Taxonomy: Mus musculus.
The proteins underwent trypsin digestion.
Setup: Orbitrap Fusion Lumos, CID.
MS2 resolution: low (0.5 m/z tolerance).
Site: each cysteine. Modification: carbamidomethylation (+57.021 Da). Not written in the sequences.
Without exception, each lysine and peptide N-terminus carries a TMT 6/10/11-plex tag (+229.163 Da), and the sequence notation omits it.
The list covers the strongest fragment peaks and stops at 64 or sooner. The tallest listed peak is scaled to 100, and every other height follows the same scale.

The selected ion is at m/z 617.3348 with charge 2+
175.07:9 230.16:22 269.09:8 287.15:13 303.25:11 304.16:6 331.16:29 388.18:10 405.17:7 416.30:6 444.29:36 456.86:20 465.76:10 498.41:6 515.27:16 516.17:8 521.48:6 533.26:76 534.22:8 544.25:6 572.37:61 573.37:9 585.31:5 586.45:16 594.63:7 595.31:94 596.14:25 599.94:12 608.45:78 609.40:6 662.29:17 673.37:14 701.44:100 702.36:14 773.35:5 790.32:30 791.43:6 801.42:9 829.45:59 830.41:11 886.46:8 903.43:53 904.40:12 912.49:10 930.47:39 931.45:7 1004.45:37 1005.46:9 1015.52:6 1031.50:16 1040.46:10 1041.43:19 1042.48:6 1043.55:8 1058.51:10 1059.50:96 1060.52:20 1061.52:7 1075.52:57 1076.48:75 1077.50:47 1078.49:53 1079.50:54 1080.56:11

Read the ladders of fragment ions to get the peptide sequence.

The neutral mass of the precursor (m/z 617.3348, 2+) is 1232.655 Da.

Start at 19.018 (water plus a proton) and follow the y series from the C-terminus:
y1 175.07: +156.05 = R
y2 304.16: +129.09 = E
y3 405.17: +101.01 = T
y4 533.26: +128.09 = Q
y5 662.29: +129.03 = E
y6 790.32: +128.03 = Q
y7 903.43: +113.11 = L/I
From the final y ion to the full peptide (MH+): 330.23 = T with the terminal +229.16

b series (read from the N-terminus; start 1.007, a proton):
b1 331.16: +330.15 = T with the terminal +229.16
b2 444.29: +113.13 = L/I
b3 572.37: +128.08 = Q
b4 701.44: +129.07 = E
b5 829.45: +128.01 = Q
b6 930.47: +101.02 = T
b7 1059.50: +129.03 = E
MH+ less water exceeds the last b ion by 156.15, corresponding to R

The match is the peptide TLQEQTER. Its calculated mass is 1232.656 Da. These steps cannot tell L from I.

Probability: 0.99
What each peak is: y1 at 175.07, y2 at 304.16, y3 at 405.17, y4 at 533.26, y5 at 662.29, y6 at 790.32, y7 at 903.43, b1 at 331.16, b2 at 444.29, b3 at 572.37, b4 at 701.44, b5 at 829.45, b6 at 930.47, b7 at 1059.50, y2-NH3 at 287.15, y3-NH3 at 388.18, y4-H2O at 515.27, y6-NH3 at 773.35, y7-NH3 at 886.46, b6-H2O at 912.49, b7-H2O at 1041.43, a1 at 303.25, a2 at 416.30, a3 at 544.25, a4 at 673.37, a5 at 801.42, a7 at 1031.50, prec-H2O++ at 608.45, y4 M+1 at 534.22, b3 M+1 at 573.37, b4 M+1 at 702.36, y6 M+1 at 791.43, b5 M+1 at 830.41, y7 M+1 at 904.40, b6 M+1 at 931.45, b7 M+1 at 1060.52